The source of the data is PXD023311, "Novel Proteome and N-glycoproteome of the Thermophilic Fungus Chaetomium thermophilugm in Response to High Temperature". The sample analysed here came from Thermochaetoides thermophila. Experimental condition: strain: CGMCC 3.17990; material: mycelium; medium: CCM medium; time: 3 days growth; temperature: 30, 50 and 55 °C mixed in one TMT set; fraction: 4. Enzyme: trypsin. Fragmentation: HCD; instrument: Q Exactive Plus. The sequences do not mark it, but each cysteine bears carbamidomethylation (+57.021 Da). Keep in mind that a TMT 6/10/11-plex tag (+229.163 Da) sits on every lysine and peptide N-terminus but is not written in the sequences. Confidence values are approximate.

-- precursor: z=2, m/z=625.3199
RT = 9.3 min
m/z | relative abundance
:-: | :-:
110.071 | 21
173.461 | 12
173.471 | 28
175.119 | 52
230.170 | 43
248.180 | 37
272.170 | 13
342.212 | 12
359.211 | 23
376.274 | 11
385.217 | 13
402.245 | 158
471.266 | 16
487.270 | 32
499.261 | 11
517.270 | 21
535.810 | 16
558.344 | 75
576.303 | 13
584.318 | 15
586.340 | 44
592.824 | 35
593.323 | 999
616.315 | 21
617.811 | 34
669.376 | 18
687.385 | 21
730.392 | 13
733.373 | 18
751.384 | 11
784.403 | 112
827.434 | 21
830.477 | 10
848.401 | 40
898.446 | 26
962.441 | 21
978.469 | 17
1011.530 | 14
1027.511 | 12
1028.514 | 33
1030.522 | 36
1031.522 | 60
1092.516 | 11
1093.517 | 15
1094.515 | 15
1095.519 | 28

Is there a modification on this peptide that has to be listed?
Affirmative: oxidation on M4 and deamidation on N5.

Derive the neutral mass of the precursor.
That works out to 1248.625 Da: (m/z − 1.00728) × 2.

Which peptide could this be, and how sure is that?
EQVM(+15.99)N(+0.98)NIR, confident, 99%

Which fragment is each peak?
175.12 [y1], 230.17 [tag ion], 359.21 [b1], 385.22 [y3-NH3], 402.25 [y3], 487.27 [b2], 499.26 [y4-H2O], 517.27 [y4], 558.34 [a3], 586.34 [b3], 593.32 [p-CH4SO(2+)], 616.32 [p-H2O(2+)], 669.38 [b4-CH4SO], 733.37 [b4], 784.40 [b5-CH4SO], 827.43 [y7-CH4SO], 848.40 [b5], 898.45 [b6-CH4SO], 962.44 [b6], 1011.53 [b7-CH4SO]

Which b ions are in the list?
b1, b2, b3, b4, b5 and b6.